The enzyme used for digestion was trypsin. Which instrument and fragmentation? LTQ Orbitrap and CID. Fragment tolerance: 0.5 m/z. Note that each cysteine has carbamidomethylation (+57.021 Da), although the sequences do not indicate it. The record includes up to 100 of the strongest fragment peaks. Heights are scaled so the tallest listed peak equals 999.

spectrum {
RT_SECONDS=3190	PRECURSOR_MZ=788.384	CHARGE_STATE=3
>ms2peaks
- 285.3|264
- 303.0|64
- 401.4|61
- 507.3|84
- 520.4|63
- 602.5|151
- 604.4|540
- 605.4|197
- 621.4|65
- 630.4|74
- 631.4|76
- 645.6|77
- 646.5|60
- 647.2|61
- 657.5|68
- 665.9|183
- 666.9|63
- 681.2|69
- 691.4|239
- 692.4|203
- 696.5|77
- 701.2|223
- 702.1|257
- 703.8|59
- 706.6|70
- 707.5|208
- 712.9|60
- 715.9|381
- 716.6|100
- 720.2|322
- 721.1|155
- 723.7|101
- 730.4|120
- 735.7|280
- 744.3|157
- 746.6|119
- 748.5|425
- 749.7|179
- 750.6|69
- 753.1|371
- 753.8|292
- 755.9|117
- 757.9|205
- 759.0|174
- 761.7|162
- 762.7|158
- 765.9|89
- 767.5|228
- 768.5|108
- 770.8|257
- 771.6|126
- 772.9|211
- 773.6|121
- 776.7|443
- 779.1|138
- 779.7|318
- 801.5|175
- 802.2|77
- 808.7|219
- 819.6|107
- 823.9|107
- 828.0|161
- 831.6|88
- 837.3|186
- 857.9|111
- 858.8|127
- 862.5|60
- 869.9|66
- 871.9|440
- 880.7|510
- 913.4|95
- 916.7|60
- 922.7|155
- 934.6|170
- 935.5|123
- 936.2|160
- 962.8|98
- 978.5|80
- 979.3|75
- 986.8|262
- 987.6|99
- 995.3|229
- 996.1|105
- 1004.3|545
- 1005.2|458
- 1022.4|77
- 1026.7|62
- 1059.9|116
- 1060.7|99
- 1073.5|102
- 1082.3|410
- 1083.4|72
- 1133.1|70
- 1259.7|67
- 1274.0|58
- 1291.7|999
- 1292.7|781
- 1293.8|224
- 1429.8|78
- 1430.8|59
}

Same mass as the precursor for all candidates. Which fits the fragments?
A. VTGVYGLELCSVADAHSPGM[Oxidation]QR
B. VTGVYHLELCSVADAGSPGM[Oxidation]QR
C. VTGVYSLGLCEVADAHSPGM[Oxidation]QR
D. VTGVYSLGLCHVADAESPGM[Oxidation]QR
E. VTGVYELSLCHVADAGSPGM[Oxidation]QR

Choice E (VTGVYELSLCHVADAGSPGM[Oxidation]QR). b and y ions matched to peaks: 14 for A, 21 for B, 13 for C, 12 for D and 26 for E.

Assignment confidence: 0.90
Fragment annotation: {"y(2)-H2O": 285.3, "y(4)": 507.3, "b(5)": 520.4, "y(5)": 604.4, "y(5) M+1": 605.4, "b(11)²⁺": 630.4, "b(6)-H2O": 631.4, "y(6)": 691.4, "b(13)-H2O²⁺": 706.6, "y(7)-H2O": 730.4, "y(7)": 748.5, "y(7) M+1": 749.7, "y(14)²⁺": 757.9, "b(14)²⁺": 772.9, "y(15)²⁺ or y(8)-H2O": 801.5, "b(15)²⁺": 808.7, "y(8)": 819.6, "b(16)-H2O²⁺": 828.0, "b(8)-H2O": 831.6, "b(16)²⁺": 837.3, "y(16)²⁺": 857.9, "b(17)²⁺": 880.7, "y(17)²⁺": 922.7, "y(9) or a(9)": 934.6, "y(18)²⁺": 1004.3, "y(20)²⁺": 1082.3, "b(11)": 1259.7, "b(13)": 1429.8, "b(13) M+1": 1430.8}